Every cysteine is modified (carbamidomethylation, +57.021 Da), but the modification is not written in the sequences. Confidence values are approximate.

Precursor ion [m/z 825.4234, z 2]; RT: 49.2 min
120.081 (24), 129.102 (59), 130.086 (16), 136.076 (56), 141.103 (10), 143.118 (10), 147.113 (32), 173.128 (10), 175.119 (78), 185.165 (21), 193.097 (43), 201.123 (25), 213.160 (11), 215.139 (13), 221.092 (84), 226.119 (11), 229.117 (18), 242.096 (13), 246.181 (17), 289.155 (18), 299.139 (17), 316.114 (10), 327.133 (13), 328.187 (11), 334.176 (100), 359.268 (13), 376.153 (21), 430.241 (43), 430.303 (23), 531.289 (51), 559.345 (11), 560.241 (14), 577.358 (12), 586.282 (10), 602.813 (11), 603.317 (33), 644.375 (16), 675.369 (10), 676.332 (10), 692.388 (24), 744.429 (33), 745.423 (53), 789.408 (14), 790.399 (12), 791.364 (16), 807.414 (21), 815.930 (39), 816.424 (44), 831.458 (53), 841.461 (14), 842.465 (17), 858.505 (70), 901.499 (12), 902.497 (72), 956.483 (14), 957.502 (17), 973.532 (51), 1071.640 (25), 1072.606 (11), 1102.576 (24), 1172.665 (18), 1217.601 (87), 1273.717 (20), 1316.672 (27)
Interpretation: GYLVDEAASGQEALVK, 0.99
Modified residues: none; Formula: C72H116N18O26; Theoretical neutral mass: 1648.8308 Da; Mass error: +0.9 ppm; Matched intensity: 50%; Backbone bonds with an ion: 13 of 15
Annotation: y1-H2O 129.102 | y1-NH3 130.086 | Imm-Y 136.076 | y1 147.113 | int LV-CO 185.165 | a2 193.097 | int LV 213.160 | b2 221.092 | y2 246.181 | int DEA 316.114 | int LVD 328.187 | b3 334.176 | y3 359.268 | y4 430.303 | y5 559.345 | y7 744.429 | p-H2O++ 816.424 | y8 831.458 | y9 902.497 | y10 973.532 | y11 1102.576 | y12 1217.601 | y13 1316.672

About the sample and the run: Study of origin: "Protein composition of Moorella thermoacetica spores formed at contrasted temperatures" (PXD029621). The sample was prepared from Moorella thermoacetica ATCC 39073. Spores lysed by bead beating, proteins given a short SDS-PAGE migration and in-gel trypsin digestion; nanoLC C18 75-min gradient on a Q Exactive Plus, data-dependent HCD, label-free spectral counting. Cleavage enzyme: trypsin. MS instrument: Exactive Plus | fragmentation: HCD.